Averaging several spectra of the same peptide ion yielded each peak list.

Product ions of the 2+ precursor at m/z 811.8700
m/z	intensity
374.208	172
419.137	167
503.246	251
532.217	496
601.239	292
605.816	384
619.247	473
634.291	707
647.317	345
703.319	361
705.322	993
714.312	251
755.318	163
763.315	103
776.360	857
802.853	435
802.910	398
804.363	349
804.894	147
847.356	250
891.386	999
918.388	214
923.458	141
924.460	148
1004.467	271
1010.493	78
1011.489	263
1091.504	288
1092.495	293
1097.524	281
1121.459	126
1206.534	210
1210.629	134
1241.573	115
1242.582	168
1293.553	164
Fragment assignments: 891.39 y9, 705.32 y7, 776.36 y8, 634.29 y6, 532.22 b5, 619.25 b6, 802.85 precursor-H2O++, 1092.50 y11 iso1, 601.24 b6-H2O, 1091.50 y11, 1004.47 y10, 503.25 y5, 714.31 b7-H2O, 847.36 b8, 918.39 b9, 1206.53 y12, 374.21 y4, 419.14 int TDSD, 1293.55 y13, 755.32 y15++
Shortlist:
* ITDSDSLDAAMEAAGR | 99%
Calculated monoisotopic mass: 1621.7254 Da | Backbone bonds with an ion: 11 of 15 | Residues the ladder does not order: T2-D3, A13-R16

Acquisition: The sample was prepared from Zea mays. Fragmented by CID.